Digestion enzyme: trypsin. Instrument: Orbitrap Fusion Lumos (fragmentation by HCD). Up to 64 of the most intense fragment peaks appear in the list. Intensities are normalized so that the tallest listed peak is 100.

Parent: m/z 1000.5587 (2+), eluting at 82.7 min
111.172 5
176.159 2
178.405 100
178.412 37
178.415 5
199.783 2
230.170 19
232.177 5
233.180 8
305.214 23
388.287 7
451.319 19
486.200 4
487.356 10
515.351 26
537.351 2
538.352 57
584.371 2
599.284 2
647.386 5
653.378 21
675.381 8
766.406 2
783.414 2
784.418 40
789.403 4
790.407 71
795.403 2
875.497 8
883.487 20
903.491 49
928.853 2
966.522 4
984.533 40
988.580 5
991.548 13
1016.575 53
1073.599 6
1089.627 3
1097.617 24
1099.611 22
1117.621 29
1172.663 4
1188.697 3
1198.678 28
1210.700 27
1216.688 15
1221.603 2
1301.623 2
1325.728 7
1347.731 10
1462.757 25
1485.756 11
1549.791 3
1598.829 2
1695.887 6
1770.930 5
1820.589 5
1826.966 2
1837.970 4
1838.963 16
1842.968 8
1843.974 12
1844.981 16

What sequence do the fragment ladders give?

The precursor ion (m/z 1000.5587, charge 2+) has a neutral mass of 1999.103 Da.

From the C-terminus, the y series, with water plus one proton (19.018) as its origin:
y1 451.319: +432.301 = K(+304.21)
y2 538.352: +87.033 = S
y3 653.378: +115.026 = D
y4 784.418: +131.040 = M
y5 883.487: +99.069 = V
y6 984.533: +101.046 = T
y7 1097.617: +113.084 = L/I
y8 1210.700: +113.083 = L/I
y9 1325.728: +115.028 = D
y10 1485.756: +160.028 = C(+57.02)
y11 1598.829: +113.073 = L/I
The gap from the last y ion to the whole peptide (MH+) is 401.28, which corresponds to P with the terminal +304.21

b series, N-terminal end first, starting from the mass of a proton (1.007):
b2 515.351: +514.344 = a gap consistent with L/I + P, after taking off the terminal +304.21
b3 675.381: +160.030 = C(+57.02)
b4 790.407: +115.026 = D
b5 903.491: +113.084 = L/I
b6 1016.575: +113.084 = L/I
b7 1117.621: +101.046 = T
b8 1216.688: +99.067 = V
b9 1347.731: +131.043 = M
b10 1462.757: +115.026 = D
b11 1549.791: +87.034 = S
End of the b ladder to MH+ - H2O: 432.31 = K(+304.21)

The peptide comes out as [+304.2071]-PLC[+57.0215]DLLTVMDSK[+304.2071], calculated mass 1999.098 Da. Note that the steps do not separate L from I.

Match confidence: 0.99
Assigned peaks: 451.319 [y(1) +K[+304.2071]]; 538.352 [y(2) +S]; 653.378 [y(3) +D]; 784.418 [y(4) +M]; 883.487 [y(5) +V]; 984.533 [y(6) +T]; 1097.617 [y(7) +L]; 1210.700 [y(8) +L]; 1325.728 [y(9) +D]; 1485.756 [y(10) +C[+57.0215]]; 1598.829 [y(11) +L]; 515.351 [b(2) +[+304.2071]-PL]; 675.381 [b(3) +C[+57.0215]]; 790.407 [b(4) +D]; 903.491 [b(5) +L]; 1016.575 [b(6) +L]; 1117.621 [b(7) +T]; 1216.688 [b(8) +V]; 1347.731 [b(9) +M]; 1462.757 [b(10) +D]; 1549.791 [b(11) +S]; 766.406 [y(4)-H2O]; 966.522 [y(6)-H2O]; 1099.611 [b(7)-H2O]; 1198.678 [b(8)-H2O]; 487.356 [a(2)]; 647.386 [a(3)]; 875.497 [a(5)]; 988.580 [a(6)]; 1089.627 [a(7)]; 1188.697 [a(8)]; 991.548 [parent-H2O 2+]; 305.214 [cleaved tag]